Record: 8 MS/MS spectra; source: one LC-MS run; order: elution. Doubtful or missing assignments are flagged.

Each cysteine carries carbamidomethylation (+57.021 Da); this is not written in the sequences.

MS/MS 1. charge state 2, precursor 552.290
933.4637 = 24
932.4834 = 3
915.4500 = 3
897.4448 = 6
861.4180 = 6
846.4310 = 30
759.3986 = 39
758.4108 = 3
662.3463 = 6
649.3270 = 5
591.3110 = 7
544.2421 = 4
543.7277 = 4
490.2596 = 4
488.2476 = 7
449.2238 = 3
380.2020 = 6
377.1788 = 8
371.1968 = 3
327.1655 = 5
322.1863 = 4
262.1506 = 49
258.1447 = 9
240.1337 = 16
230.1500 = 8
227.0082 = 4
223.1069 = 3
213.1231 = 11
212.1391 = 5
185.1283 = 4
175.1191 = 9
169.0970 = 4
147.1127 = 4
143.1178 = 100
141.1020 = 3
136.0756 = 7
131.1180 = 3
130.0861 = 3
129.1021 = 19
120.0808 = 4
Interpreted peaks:
m/z 175.1191: y1 +R
m/z 262.1506: y2 +S
m/z 377.1788: y3 +D
m/z 490.2596: y4 +L
m/z 846.4310: y7 +LEN
m/z 258.1447: b2 +KE
m/z 240.1337: b2-H2O
m/z 230.1500: a2
Ranking:
  KELENLDSR	90%
Protein match: MutS protein homolog 5 (MSH5, O43196); Measured neutral mass: 1102.565 Da

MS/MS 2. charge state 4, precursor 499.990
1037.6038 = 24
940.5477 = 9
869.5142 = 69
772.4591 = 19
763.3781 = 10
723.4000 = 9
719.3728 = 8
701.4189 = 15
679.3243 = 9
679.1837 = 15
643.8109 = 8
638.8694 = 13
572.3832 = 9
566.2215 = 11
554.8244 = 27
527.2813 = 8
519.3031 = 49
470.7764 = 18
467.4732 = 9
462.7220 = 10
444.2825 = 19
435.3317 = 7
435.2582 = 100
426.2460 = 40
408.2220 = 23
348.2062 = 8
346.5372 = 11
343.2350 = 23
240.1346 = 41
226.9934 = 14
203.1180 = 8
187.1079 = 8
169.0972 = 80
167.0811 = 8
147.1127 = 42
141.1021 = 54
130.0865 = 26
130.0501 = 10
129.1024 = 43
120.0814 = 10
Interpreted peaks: no ion series assigned
Ranking: no confident match
Measured neutral mass: 1995.931 Da

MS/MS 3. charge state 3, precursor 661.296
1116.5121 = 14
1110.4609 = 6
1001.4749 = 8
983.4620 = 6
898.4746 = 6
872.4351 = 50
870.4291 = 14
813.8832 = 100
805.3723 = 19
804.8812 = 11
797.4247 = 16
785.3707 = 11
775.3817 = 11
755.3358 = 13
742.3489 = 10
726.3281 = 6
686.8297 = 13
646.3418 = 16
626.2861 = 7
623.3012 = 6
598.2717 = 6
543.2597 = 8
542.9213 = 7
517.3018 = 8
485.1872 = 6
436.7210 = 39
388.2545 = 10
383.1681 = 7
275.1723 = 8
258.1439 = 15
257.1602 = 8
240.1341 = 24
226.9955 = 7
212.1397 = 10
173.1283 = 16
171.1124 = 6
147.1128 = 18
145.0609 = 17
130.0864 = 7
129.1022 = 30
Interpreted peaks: no ion series assigned
Ranking: unassigned
Measured neutral mass: 1980.866 Da

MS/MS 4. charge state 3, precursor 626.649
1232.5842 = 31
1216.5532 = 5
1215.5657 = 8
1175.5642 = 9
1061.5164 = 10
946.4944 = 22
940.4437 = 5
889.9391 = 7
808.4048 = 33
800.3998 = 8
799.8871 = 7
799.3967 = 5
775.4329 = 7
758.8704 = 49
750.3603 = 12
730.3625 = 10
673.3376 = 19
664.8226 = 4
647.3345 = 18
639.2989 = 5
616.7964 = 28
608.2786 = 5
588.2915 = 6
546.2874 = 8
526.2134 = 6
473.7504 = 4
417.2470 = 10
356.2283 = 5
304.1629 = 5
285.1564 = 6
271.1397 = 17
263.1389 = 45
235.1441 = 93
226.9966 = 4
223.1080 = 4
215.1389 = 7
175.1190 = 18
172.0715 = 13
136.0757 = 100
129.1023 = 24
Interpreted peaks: no ion series assigned
Ranking: no reliable match
Measured neutral mass: 1876.925 Da

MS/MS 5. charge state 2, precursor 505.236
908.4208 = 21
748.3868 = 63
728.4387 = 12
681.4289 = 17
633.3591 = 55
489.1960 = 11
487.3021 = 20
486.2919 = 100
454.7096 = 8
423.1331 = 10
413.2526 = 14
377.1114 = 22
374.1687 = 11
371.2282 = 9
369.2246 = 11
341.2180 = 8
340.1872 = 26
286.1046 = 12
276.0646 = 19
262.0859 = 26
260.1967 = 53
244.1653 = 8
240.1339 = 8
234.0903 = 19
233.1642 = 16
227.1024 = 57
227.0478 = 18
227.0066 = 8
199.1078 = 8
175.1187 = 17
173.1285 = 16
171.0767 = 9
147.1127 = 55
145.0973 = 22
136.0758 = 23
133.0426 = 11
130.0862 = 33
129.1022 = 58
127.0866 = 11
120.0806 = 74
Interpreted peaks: no ion series assigned
Ranking: none found
Measured neutral mass: 1008.457 Da

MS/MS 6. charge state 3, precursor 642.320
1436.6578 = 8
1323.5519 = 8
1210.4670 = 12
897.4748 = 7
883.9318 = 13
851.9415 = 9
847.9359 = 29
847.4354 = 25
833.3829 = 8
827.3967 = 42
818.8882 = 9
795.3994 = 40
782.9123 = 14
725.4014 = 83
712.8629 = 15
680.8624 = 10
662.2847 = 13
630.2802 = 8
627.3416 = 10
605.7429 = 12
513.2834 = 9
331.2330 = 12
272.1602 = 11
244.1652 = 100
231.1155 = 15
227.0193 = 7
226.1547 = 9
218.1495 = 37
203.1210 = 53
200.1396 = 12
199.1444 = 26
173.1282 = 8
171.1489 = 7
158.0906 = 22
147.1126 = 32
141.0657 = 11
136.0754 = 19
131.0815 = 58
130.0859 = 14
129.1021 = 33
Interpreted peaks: no ion series assigned
Ranking: none found
Measured neutral mass: 1923.938 Da

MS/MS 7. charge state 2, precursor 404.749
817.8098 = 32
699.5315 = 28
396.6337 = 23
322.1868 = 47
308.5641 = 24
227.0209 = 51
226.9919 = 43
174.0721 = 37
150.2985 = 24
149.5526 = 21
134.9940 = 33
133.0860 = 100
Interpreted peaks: no ion series assigned
Ranking: no confident match
Measured neutral mass: 807.483 Da

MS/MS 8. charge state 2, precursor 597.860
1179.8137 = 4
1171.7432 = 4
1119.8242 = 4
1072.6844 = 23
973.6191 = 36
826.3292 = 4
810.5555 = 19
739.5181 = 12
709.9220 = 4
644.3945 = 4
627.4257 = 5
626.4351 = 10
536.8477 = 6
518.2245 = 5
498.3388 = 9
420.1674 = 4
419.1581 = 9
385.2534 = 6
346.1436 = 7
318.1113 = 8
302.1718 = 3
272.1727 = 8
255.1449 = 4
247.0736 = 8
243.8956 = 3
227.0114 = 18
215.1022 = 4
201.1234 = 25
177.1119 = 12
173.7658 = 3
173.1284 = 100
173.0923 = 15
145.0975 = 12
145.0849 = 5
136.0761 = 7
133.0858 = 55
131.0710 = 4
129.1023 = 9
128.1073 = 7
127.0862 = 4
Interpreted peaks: no ion series assigned
Ranking: unknown
Measured neutral mass: 1193.705 Da

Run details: Biological source: Homo sapiens. The peptides come from proteins digested with trypsin. Instrument: Orbitrap Exploris 480 (fragmentation by HCD).